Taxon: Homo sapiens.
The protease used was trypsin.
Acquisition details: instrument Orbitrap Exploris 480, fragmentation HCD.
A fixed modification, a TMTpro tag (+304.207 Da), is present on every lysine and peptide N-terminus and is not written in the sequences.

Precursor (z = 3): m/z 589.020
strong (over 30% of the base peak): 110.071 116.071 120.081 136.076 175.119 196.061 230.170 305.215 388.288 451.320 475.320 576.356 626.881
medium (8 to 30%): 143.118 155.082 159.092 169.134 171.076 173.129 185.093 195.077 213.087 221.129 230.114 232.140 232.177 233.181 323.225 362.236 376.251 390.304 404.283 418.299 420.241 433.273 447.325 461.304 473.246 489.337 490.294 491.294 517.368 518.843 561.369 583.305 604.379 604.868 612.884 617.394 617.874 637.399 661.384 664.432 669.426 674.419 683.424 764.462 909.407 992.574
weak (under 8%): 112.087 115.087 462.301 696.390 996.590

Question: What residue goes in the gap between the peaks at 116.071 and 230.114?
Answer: Peak-to-peak difference 114.043; matches asparagine (N), residue mass 114.043.

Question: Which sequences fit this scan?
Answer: WIKDTIVANP 99%

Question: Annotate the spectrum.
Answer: 116.071: y1, 230.114: y2, 491.294: b1, 604.379: b2, 518.843: b3++, 576.356: b4++, 626.881: b5++, 683.424: b6++, 213.087: y2-NH3, 617.874: b5-H2O++, 674.419: b6-H2O++, 159.092: imm(W), 305.215: cleaved tag

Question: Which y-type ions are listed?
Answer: y1 and y2.

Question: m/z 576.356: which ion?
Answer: The ion b4++ gives the peak at m/z 576.356; it corresponds to the first 4 residues (WIKD), charge 2+.